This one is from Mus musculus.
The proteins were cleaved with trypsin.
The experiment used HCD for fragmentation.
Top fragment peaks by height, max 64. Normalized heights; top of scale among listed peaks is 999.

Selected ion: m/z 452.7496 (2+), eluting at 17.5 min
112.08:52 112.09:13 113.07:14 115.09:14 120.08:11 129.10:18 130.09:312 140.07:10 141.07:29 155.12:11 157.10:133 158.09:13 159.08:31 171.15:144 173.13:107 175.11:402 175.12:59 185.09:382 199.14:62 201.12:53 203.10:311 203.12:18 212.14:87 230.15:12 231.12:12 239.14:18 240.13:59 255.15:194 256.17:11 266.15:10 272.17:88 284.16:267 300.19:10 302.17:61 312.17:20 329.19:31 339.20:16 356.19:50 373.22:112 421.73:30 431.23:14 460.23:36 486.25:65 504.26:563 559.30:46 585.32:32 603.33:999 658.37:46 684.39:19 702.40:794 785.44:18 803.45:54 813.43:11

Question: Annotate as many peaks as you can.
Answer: 603.33 y_5, 702.40 y_6, 504.26 y_4, 175.11 a_2, 185.09 b_2-H2O, 203.10 b_2, 284.16 b_3-H2O, 255.15 y_2-NH3, 171.15 internal VV-CO, 373.22 y_3, 173.13 internal TV-CO, 272.17 y_2, 486.25 y_4-H2O, 199.14 internal VV, 302.17 b_3, 175.12 y_1, 803.45 y_7, 201.12 internal TV, 356.19 y_3-NH3, 585.32 y_5-H2O, 684.39 y_6-H2O, 785.44 y_7-H2O, 203.12 internal VM-CO, 431.23 internal TVVM, 112.09 imm. R-NH3, 158.09 y_1-NH3, 231.12 internal VM, 300.19 internal TVV

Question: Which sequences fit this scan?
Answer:
#1 TTVVMTPR - 99%

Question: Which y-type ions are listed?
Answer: y1, y2, y3, y4, y5, y6 and y7.